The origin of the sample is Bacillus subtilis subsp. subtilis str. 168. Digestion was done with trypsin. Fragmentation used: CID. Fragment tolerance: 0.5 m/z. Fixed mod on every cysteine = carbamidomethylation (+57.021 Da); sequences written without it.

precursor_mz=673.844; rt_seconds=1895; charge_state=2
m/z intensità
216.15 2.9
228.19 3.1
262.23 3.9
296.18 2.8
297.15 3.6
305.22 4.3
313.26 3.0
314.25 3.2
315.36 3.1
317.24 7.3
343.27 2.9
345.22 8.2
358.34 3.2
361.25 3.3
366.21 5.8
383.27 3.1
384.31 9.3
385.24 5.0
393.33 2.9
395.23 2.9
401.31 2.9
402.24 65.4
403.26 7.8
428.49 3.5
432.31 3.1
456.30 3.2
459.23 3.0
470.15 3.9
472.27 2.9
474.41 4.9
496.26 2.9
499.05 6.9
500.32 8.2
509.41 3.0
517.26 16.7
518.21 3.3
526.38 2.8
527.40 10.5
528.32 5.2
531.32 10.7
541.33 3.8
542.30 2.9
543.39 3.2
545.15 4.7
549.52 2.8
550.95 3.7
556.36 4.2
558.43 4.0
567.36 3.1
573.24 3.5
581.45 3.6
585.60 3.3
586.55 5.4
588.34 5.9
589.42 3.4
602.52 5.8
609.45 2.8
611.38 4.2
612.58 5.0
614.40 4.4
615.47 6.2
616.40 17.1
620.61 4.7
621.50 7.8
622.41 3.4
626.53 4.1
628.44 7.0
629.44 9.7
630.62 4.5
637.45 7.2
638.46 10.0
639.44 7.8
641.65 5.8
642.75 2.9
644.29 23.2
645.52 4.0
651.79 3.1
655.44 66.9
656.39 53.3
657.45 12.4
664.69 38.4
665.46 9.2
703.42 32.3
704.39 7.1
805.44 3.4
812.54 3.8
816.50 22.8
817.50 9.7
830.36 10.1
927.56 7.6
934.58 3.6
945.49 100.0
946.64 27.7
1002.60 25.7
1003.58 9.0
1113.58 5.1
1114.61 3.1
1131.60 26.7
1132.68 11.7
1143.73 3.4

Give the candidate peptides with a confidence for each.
{"SKEGEISVDPTGK": 0.99}

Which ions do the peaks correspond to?
b2 216.15 | y3 305.22 | a3 317.24 | b3 345.22 | y4-H2O or b4-H2O 384.31 | y4 or b4 402.24 | y5-NH3 500.32 | y5 517.26 | y5 isotope 518.21 | b5 531.32 | y6 616.40 | b6 644.29 | p-H2O 2+ 664.69 | y7 703.42 | y7 isotope 704.39 | b8-H2O 812.54 | y8 816.50 | y8 isotope 817.50 | b8 830.36 | y9 945.49 | y9 isotope 946.64 | y10 1002.60 | y10 isotope 1003.58 | y11-H2O 1113.58 | y11 1131.60 | y11 isotope 1132.68 | b11 1143.73

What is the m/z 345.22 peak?
The ion observed at m/z 345.22 is b3. It represents the first 3 residues (SKE), charge 1+.